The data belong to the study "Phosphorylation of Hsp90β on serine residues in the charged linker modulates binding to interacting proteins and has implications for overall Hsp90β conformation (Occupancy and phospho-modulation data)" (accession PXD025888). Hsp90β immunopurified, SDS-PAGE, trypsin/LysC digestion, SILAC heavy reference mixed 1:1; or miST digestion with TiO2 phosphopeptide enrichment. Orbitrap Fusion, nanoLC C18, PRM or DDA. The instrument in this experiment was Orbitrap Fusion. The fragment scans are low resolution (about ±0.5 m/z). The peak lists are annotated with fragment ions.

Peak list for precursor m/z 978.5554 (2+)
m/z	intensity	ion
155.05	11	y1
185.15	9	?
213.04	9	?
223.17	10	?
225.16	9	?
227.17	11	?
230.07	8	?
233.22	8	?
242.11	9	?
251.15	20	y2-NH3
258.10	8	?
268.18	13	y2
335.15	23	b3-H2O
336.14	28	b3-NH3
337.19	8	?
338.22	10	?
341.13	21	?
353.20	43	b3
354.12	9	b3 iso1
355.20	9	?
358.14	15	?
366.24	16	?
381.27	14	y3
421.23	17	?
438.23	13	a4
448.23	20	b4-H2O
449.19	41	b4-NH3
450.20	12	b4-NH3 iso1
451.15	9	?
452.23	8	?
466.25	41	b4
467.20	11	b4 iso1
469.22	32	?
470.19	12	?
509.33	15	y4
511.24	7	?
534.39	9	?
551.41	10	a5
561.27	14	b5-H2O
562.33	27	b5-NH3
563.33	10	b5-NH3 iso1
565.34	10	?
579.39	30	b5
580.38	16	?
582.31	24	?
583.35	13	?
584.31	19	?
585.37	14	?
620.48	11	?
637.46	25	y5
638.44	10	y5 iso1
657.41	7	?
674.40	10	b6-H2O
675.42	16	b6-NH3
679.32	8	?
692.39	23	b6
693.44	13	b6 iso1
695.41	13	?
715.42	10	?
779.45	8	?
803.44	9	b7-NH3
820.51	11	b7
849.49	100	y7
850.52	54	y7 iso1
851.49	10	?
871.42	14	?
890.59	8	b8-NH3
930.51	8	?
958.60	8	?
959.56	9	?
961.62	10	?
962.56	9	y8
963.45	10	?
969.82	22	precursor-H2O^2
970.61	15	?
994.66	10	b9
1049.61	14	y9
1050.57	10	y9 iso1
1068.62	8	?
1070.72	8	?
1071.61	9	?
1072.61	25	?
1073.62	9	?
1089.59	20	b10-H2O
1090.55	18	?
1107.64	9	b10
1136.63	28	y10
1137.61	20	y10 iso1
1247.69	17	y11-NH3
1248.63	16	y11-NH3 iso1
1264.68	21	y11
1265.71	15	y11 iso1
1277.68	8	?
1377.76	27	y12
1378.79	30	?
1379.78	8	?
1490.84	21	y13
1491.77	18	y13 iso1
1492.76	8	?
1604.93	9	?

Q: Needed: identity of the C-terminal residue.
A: Lysine [K].

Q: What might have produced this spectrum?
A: QSHLLLQSSIPDQQLLK[Label:13C(6)15N(2)]
Match probability: 0.99

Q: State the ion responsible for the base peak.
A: What appears at m/z 849.49 is y7, namely the last 7 residues (PDQQLLK), charge 1+.

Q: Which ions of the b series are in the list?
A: b3, b4, b5, b6, b7, b9 and b10.

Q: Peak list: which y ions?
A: y1, y2, y3, y4, y5, y7, y8, y9, y10, y11, y12 and y13.